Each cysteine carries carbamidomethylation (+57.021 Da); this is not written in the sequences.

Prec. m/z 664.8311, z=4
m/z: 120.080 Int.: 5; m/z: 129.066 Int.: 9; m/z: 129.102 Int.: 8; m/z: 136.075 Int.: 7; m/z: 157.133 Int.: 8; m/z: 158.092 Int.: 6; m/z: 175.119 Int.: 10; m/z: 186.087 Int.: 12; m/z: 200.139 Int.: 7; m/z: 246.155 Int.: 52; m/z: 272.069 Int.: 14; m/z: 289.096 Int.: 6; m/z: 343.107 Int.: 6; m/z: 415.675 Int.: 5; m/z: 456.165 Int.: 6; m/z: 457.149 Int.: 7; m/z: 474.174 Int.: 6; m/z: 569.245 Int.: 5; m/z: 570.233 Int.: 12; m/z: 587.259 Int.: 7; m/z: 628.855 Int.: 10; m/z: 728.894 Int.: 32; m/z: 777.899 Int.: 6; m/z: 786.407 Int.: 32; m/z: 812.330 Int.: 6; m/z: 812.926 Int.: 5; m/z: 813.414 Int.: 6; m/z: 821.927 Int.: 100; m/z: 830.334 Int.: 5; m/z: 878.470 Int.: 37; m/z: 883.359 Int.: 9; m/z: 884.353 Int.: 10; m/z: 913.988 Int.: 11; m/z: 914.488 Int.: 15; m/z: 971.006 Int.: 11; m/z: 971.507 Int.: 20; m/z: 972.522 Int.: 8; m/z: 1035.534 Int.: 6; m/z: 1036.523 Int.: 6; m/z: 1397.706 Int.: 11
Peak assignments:
821.927 y15^2
246.155 y2
878.470 y16^2
786.407 y14^2
728.894 y13^2
971.507 y18^2
914.488 y17^2 13C
272.069 b2-NH3
570.233 b5-NH3
186.087 int AN
913.988 y17^2
175.119 y1
628.855 y11^2
884.353 b8-NH3
587.259 b5
457.149 b4-NH3
474.174 b4
158.092 y1-NH3
343.107 b3-NH3
289.096 b2
777.899 y14-NH3^2
456.165 b4-H2O
813.414 y15-NH3^2
812.330 b7-H2O
1035.534 y19^2
569.245 b5-H2O
812.926 y15-H2O^2
Peptide: QCANLQN(deam)AIADAEQRGELALKDAR
Probability correct: 80%
Other possibilities: QCANLQ(deam)NAIADAEQRGELALKDAR (confidence 15%)
Observed mass: 2655.295 Da

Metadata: The sample under study is from Homo sapiens. The digestion used trypsin. The data come from Q Exactive HF.